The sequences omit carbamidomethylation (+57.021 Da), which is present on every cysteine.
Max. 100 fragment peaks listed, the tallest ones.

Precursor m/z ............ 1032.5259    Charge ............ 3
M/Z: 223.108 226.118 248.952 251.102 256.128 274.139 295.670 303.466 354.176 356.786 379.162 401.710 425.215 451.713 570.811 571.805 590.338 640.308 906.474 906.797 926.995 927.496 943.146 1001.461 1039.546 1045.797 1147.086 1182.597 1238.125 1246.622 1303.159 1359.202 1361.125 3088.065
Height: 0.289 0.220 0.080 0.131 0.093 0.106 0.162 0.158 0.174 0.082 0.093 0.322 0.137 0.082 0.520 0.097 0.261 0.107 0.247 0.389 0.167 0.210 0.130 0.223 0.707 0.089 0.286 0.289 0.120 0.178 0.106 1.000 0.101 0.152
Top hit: SYQPQQASQPQPQSISSIPAGIPDGTTRR (90%)
Mods: none | Formula: C131H211N41O46 | Calculated monoisotopic mass: 3094.5432 Da | Intensity explained: 70% | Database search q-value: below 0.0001 | Taxon: Bacillus atrophaeus | Residues the ladder does not order: S1-Y2, P4-Q5, S8-Q9, P10-Q11, P12-I18, P19-I22, P23-D24, G25-R29
Annotation: [(223.108, "a2"), (226.118, "internal QP"), (251.102, "b2"), (295.670, "y5(2+)"), (354.176, "internal QPQ"), (379.162, "b3"), (401.710, "y7(2+)"), (425.215, "internal PQQA"), (570.811, "y11(2+)"), (590.338, "y5"), (926.995, "y18(2+)"), (927.496, "y18(2+) 13C"), (1039.546, "y20(2+)"), (1147.086, "y22(2+)"), (1182.597, "y23(2+)"), (1238.125, "y24-17(2+)"), (1246.622, "y24(2+)"), (1359.202, "y26(2+)")]

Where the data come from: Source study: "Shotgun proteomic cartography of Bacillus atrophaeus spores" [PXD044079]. Taxonomy: Bacillus atrophaeus ATCC 9372. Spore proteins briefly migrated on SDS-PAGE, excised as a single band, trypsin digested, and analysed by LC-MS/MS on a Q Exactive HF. Recorded for this sample: strain: ATCC 9372; material: spores; extract: SDS-PAGE single band, trypsin digest. The digest was prepared with trypsin. Source instrument: Q Exactive HF.